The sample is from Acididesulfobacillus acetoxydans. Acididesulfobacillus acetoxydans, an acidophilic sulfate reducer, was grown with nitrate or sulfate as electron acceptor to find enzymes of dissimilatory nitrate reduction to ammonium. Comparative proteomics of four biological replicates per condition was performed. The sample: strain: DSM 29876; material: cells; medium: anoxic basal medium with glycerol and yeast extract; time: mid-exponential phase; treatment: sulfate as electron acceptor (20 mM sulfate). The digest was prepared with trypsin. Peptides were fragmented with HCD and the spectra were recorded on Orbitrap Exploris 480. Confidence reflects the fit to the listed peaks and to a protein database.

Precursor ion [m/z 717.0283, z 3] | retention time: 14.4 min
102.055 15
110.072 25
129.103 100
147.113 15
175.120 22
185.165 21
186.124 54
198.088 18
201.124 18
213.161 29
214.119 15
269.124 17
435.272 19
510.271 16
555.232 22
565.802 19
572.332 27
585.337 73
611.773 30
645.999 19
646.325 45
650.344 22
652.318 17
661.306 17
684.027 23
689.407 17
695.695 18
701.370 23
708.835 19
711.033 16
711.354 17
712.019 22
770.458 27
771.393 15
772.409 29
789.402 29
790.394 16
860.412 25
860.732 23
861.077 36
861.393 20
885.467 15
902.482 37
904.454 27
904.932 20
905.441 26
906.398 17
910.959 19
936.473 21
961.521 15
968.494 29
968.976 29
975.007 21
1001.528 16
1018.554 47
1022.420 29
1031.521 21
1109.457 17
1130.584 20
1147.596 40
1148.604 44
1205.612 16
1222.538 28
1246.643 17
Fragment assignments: 175.12 y1 | 585.34 y5 | 770.46 y7 | 1031.52 y9 | 1130.58 y10 | 565.80 y10^2 | 904.45 y16^2 | 968.49 y17^2 | 214.12 b2 | 906.40 b8 | 186.12 a2 | 695.70 prec-CH4SO^3 | 711.03 prec-H2O^3 | 711.35 prec-NH3^3 | 102.06 immonium E
Possible peptides:
* NVKDGNDYIVNM(ox)GKPEIAR | 90%
Chemical formula: C91H149N27O31S
Calculated mass: 2148.0634 Da
Error: -0.1 ppm
Share of listed intensity explained: 24%
Backbone bonds with an ion: 8 of 18
From protein: Flotillin, C-terminal domain protein (DEACI_0823, A0A8S0WWC2)
Species: Acididesulfobacillus acetoxydans
Measured neutral mass: 2148.063 Da
Order not fixed by the main ion series: N1-V2, D4-Y8, N11-M12, G13-K14, P15-A18
Apparently also in the isolation window: VTKEETTIVEGSGQTAEIKK (3+, m/z 716.72): 147.11 y1 | 201.12 b2 | 789.40 b7 | 902.48 b8 | 1018.55 y10 | 1147.60 y11